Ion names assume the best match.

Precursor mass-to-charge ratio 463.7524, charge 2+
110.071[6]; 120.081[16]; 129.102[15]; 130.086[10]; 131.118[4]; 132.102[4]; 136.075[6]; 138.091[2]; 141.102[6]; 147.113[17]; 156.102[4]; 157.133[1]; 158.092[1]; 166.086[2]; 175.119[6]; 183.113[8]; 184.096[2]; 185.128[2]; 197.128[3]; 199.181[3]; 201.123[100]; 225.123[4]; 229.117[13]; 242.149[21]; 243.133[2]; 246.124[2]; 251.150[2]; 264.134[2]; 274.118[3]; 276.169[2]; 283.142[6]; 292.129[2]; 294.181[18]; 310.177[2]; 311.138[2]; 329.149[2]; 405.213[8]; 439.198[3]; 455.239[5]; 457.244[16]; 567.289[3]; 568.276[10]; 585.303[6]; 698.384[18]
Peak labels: 201.123 (a2), 242.149 (int(LQ)), 294.181 (y2), 698.384 (y5), 147.113 (y1), 120.081 (Imm-F), 457.244 (y3), 129.102 (y1-H2O), 229.117 (b2), 130.086 (y1-NH3), 568.276 (y4-NH3), 405.213 (int(LQY)), 136.075 (Imm-Y), 585.303 (y4), 283.142 (int(YF-CO)), 455.239 (p-NH3^2+), 567.289 (y4-H2O), 439.198 (int(QYF)), 292.129 (int(QY)), 264.134 (int(QY-CO)), 311.138 (int(YF)), 276.169 (y2-H2O)
Rank 1: DLLQYFK (prob. 85%) / DILQYFK (prob. 10%)
Modifications: none; Calculated mass: 925.4909 Da; Precursor error: -0.7 ppm; Bond coverage: 5 of 6; Observed mass: 925.490 Da; Order not shown by the fragments: D1-L2

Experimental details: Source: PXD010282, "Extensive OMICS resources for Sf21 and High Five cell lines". The study covers Spodoptera frugiperda and Trichoplusia ni. Conditions of this sample: strain: Sf21; material: cells; extract: tryptic peptides, high pH reversed-phase prefractionated; method: MaxQuant Andromeda peak list, HCD FTMS. Protein digestion was performed with trypsin. Note that fragments of known charge are reported as if singly charged.